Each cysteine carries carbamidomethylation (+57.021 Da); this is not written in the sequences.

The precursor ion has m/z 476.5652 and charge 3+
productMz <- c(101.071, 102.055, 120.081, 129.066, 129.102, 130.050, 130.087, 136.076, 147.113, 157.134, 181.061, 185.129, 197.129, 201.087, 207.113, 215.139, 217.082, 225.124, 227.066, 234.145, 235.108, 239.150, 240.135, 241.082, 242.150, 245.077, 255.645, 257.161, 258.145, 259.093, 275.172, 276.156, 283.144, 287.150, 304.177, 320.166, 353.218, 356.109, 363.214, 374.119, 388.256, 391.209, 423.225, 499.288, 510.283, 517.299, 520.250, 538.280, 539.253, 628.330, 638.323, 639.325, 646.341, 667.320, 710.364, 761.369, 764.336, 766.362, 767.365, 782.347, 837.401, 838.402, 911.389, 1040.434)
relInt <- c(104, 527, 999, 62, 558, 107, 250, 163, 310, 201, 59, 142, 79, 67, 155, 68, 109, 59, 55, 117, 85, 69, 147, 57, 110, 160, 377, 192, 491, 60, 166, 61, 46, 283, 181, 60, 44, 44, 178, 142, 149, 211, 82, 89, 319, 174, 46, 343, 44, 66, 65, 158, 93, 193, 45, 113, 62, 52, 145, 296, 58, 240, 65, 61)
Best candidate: FRSFEDEEIQK
Confidence in the match: 99%
Alternative assignments: none close
Modified residues: none | Molecular formula: C63H94N16O22 | Error: +0.6 ppm | Explained intensity: 74% | Bond coverage: 9 of 10 | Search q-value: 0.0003 | Protein match: A-kinase anchor protein 8 (Akap8, Q9DBR0)
Ions assigned:
101.07,imm(Q)
102.06,imm(E)
120.08,imm(F)
129.10,y(1)-H2O+
130.09,y(1)-NH3+
147.11,y(1)+
207.11,internal SF-CO
217.08,internal ED-CO
227.07,internal ED-H2O
235.11,internal SF
241.08,internal EE-H2O
242.15,internal IQ
245.08,internal ED
257.16,y(2)-H2O+
258.15,y(2)-NH3+
259.09,internal EE
275.17,y(2)+
287.15,b(2)-NH3+
304.18,b(2)+
356.11,internal EDE-H2O
363.21,a(3)+
374.12,internal EDE
388.26,y(3)+
391.21,b(3)+
499.29,y(4)-H2O+
510.28,a(4)+
517.30,y(4)+
520.25,internal RSFE
538.28,b(4)+
628.33,y(5)-H2O+
639.33,a(5)+
646.34,y(5)+
667.32,b(5)+
761.37,y(6)+
764.34,b(6)-H2O+
782.35,b(6)+
911.39,b(7)+
1040.43,b(8)+

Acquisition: This one is from Mus musculus. Experimental condition: fraction: SAX fraction pH 3. Digestion was done with trypsin. These are HCD spectra.